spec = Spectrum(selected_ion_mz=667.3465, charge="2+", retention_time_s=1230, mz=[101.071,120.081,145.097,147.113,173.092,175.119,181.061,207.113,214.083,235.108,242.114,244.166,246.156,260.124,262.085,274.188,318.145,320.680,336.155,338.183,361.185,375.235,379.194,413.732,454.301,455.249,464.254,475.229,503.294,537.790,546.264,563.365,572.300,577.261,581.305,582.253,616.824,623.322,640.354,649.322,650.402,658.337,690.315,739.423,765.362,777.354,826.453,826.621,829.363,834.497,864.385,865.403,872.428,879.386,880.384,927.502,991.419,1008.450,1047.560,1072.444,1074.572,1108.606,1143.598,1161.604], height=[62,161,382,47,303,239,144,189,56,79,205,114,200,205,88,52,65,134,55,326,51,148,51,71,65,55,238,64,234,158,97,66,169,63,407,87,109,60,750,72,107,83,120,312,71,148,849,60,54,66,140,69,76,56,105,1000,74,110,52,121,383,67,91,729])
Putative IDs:
#1 TASFTSVHQTVR (firm)
Calculated monoisotopic mass: 1332.6786 Da | Share of listed intensity explained: 71% | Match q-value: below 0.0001 | Source protein: Signal recognition particle receptor alpha subunit (TGME49_280610, A0A125YKT3) | Position in protein: 304-315 | Precursor neutral mass: 1332.678 Da
Labelled peaks:
101.071,immonium Q
120.081,immonium F
145.097,a2
173.092,b2
175.119,y1
207.113,SF-CO internal
235.108,SF internal
242.114,b3-H2O
260.124,b3
274.188,y2
318.145,SFT-H2O internal
336.155,SFT internal
375.235,y3
413.732,y7++
455.249,y8-H2O++
464.254,y8++
503.294,y4
537.790,y9++
572.300,y10-H2O++
577.261,b6-H2O
581.305,y10++
616.824,y11++
623.322,y5-NH3
640.354,y5
658.337,prec-H2O++
739.423,y6
826.453,y7
927.502,y8
1074.572,y9
1143.598,y10-H2O
1161.604,y10

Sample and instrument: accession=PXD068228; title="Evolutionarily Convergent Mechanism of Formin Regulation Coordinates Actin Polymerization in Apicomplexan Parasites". Sample origin: Toxoplasma gondii ME49. Conditions of this sample: strain: ME49; extract: in-gel tryptic digest. The proteins were cleaved with trypsin. What were the spectra measured on? Orbitrap Eclipse.